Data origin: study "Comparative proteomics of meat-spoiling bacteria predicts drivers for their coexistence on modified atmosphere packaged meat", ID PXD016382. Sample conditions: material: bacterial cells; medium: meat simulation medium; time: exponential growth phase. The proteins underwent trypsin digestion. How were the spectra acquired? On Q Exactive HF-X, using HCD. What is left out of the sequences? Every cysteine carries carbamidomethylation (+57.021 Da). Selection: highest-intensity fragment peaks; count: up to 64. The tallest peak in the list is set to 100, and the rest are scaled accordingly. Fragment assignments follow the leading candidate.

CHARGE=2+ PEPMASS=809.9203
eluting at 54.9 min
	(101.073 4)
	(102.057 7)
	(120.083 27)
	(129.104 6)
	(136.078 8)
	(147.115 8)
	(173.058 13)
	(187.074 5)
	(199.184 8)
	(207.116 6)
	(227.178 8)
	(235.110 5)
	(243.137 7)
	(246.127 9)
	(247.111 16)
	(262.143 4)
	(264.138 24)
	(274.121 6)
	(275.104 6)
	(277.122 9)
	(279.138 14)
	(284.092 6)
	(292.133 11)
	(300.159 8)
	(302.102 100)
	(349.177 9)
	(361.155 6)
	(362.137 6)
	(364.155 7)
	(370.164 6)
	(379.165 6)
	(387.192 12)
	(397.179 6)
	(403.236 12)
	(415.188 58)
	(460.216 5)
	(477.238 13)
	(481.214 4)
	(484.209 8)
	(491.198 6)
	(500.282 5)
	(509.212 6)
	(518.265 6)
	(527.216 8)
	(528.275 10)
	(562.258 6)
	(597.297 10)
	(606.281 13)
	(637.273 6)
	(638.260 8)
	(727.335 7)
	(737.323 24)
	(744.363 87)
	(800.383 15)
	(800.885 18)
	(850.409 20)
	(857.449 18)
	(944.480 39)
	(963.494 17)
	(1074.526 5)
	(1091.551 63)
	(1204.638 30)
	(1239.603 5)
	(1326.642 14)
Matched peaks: 147.115 y1, 403.236 y4, 518.265 y5, 744.363 y7, 857.449 y8, 944.480 y9, 1091.551 y10, 1204.638 y11, 173.058 b2, 302.102 b3, 415.188 b4, 528.275 b5, 129.104 y1-H2O, 727.335 y7-NH3, 1074.526 y10-NH3, 284.092 b3-H2O, 397.179 b4-H2O, 387.192 a4, 500.282 a5, 187.074 GE internal, 199.184 II-CO internal, 207.116 FS-CO internal, 227.178 II internal, 235.110 FS internal, 243.137 EI internal, 300.159 GEI internal, 527.216 PEDNA internal, 102.057 immonium E, 120.083 immonium F
Peptide: DGEIIFSLPEDNAAK (90%)
PTMs: none
Monoisotopic mass: 1617.7886 Da
Bonds covered: 10 of 14
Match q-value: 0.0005
Residues whose order the peaks leave open: D1-G2, P9-E10, N12-A14